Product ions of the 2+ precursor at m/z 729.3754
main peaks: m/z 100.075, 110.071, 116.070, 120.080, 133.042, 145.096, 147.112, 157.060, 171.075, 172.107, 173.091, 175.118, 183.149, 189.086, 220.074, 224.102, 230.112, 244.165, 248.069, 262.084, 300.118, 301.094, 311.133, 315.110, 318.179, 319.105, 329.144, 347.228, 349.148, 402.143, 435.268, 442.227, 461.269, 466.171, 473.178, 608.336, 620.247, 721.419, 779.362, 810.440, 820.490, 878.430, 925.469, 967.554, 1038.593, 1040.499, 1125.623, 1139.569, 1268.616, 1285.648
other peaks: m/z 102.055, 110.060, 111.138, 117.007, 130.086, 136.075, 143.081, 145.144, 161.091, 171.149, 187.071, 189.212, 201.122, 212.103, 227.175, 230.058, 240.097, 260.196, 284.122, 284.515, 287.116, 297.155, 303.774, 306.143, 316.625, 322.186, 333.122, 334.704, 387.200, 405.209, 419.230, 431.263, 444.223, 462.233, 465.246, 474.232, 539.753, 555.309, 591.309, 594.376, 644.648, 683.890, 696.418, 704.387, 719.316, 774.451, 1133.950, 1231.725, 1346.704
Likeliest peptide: ATC(cam)SAFVIFNSLK
Match probability: 0.99
Formula: C66H104N16O19S
Measured neutral mass: 1456.736 Da
Fragment annotation: 967.55 y8, 721.42 y6, 133.04 imm(C(cam)), 820.49 y7, 608.34 y5, 1125.62 y10, 1038.59 y9, 315.11 b3-H2O, 1285.65 y11, 461.27 y4, 173.09 b2, 319.11 int C(cam)SA, 145.10 a2, 402.14 b4-H2O, 347.23 y3, 301.09 int C(cam)SA-H2O, 262.08 int TC(cam), 1268.62 y11-NH3, 473.18 b5-H2O, 248.07 int C(cam)S, 147.11 y1, 120.08 imm(F), 220.07 int C(cam)S-CO, 620.25 b6-H2O, 318.18 int AFV, 466.17 int C(cam)SAF, 349.15 int FNS, 333.12 b3, 405.21 int SAFV, 591.31 y5-NH3, 719.32 b7-H2O, 704.39 y6-NH3, 431.26 int AFVI, 201.12 int SL, 130.09 y1-NH3, 462.23 int IFNS, 260.20 y2, 230.06 int C(cam)S-H2O, 306.14 int SAF

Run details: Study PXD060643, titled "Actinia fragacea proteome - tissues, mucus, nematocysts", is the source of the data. Sampled organism(s): Actinia fragacea. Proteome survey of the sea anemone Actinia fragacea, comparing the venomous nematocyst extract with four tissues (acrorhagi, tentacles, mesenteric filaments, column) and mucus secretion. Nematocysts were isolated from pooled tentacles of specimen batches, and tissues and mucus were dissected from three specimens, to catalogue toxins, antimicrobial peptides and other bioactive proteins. Sample conditions: extract: SDT buffer protein extract, trypsin digest. Enzyme: trypsin. Data acquired on Q Exactive HF.